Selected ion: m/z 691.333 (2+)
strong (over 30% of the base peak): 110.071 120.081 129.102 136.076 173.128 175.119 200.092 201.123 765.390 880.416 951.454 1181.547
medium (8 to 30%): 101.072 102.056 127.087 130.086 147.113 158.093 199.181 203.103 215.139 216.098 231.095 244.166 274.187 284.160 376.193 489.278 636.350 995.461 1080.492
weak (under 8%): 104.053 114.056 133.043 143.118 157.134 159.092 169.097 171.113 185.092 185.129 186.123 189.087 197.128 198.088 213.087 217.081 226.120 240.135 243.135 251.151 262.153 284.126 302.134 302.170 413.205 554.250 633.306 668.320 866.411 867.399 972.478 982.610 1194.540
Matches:
  SLTEADEFINSR, confident
Mods: none
Elemental formula: C58H92N16O23
Monoisotopic mass: 1380.6521 Da
Intensity explained: 53%
Bonds covered: 10 of 11
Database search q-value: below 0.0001
Species: Dreissena polymorpha
Observed mass: 1380.651 Da
Fragment ions: [(173.128, "a2"), (951.454, "y8"), (880.416, "y7"), (175.119, "y1"), (201.123, "b2"), (120.081, "F immonium"), (765.390, "y6"), (1181.547, "y10"), (1080.492, "y9"), (636.350, "y5"), (489.278, "y4"), (102.056, "E immonium"), (284.160, "b3-H2O"), (376.193, "y3"), (215.139, "int(LT)"), (158.093, "y1-NH3"), (262.153, "y2"), (284.126, "int(TEA-H2O)"), (302.170, "b3"), (413.205, "b4-H2O"), (197.128, "int(LT-H2O)"), (302.134, "int(TEA)")]

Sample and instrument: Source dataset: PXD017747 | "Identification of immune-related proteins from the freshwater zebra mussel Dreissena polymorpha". The biological material was derived from Dreissena polymorpha. Proteins were cut into peptides with trypsin. The mass spectrometer was Q Exactive HF.